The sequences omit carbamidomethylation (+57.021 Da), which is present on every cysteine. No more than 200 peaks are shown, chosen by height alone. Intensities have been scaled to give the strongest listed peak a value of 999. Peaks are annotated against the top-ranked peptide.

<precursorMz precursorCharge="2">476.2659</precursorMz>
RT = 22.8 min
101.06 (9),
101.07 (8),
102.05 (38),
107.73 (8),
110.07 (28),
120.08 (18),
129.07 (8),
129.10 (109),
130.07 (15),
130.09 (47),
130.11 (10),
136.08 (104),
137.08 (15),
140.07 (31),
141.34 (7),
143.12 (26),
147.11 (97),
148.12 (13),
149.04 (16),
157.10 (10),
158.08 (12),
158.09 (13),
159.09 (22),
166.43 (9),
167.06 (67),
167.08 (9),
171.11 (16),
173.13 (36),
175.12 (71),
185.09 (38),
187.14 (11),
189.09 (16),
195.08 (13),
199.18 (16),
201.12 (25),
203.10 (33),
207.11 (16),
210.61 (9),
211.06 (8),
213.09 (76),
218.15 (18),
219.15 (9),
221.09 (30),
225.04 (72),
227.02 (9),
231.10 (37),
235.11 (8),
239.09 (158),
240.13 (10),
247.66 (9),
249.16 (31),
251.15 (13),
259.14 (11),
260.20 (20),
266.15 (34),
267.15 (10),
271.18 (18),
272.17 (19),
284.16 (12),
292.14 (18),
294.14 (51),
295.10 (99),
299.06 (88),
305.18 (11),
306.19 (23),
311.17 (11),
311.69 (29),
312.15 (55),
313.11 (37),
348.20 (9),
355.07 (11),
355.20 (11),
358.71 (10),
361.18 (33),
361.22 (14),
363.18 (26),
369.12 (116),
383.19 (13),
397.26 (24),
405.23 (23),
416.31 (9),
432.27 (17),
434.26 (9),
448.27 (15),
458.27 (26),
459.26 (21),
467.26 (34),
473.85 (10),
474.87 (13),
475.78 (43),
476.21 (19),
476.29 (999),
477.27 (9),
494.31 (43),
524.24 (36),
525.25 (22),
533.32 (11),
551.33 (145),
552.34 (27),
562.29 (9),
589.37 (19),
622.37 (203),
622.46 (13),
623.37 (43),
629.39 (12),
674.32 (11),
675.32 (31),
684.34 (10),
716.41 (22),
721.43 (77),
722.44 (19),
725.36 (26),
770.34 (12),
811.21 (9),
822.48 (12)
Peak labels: y1 (147.11), y2 (260.20), y3 (397.26), y4 (494.31), y4^2 (247.66), y5 (551.33), y6 (622.37), y6^2 (311.69), y7 (721.43), y7^2 (361.22), y8 (822.48), b2 (231.10), y1-H2O (129.10), y1-NH3 (130.09), b2-H2O (213.09), b4-H2O (383.19), b7-H2O (674.32), a1 (102.05), a2 (203.10), precursor-H2O^2 (467.26), GPH internal (292.14), GPHL internal (405.23), immonium H (110.07), y1-H2O iso1 (130.11), y1 iso1 (148.12), y5 iso1 (552.34), y6 iso1 (623.37), y7 iso1 (722.44)
Match: ETVAGPHLK
Confidence: high, 99%
Elemental formula: C42H70N12O13
Matched intensity: 28%
Bond coverage: 8 of 8
Taxon: Marchantia polymorpha

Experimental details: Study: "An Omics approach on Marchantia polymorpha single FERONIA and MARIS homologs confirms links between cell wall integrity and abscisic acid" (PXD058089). The specimen is from Marchantia polymorpha. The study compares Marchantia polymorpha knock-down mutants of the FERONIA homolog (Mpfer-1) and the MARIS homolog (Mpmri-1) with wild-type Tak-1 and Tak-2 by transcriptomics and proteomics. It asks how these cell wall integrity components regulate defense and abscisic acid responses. Sample details: run type: fraction series; material: thallus with rhizoids; pooled conditions: Tak-1, Tak-2, Mpfer-1, Mpmri-1; extract: strong cation exchange fractionation; fraction: SCX fraction 8. Digestion: trypsin. The spectra come from Q Exactive Plus, and fragmentation was by HCD.